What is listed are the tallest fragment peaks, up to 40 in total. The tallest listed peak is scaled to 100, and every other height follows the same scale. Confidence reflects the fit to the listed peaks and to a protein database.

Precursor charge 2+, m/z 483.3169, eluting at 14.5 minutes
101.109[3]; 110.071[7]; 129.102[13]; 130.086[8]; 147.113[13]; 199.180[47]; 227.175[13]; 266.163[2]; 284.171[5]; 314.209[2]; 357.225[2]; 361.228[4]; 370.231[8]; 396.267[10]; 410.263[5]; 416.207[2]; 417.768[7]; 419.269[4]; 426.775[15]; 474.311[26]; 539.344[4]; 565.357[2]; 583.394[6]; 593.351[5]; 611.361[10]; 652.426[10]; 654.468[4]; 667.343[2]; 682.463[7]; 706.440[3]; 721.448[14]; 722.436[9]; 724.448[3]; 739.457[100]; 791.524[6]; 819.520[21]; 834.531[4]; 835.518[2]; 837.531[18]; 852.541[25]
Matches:
1. LLSLRVHK - 99%
Modified residues: none | Molecular formula: C44H80N14O10 | Order taken from the database: none
Peak labels:
739.457,y6
199.180,a2
474.311,prec-H2O++
852.541,y7
819.520,b7
426.775,y7++
721.448,y6-H2O
129.102,y1-H2O
227.175,b2
147.113,y1
652.426,y5
722.436,y6-NH3
130.086,y1-NH3
370.231,y6++
682.463,b6
417.768,y7-H2O++
110.071,H immonium
583.394,b5
791.524,a7
410.263,b7++
284.171,y2
654.468,a6
834.531,y7-H2O
361.228,y6-H2O++
539.344,y4
101.109,K immonium
835.518,y7-NH3
266.163,y2-H2O
357.225,int(SLR)
314.209,b3

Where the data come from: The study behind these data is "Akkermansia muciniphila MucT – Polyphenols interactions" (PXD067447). The sample originates from Akkermansia muciniphila ATCC BAA-835. Enzyme: trypsin. The fragmentation method was HCD, and the measurements were made on Orbitrap Exploris 480.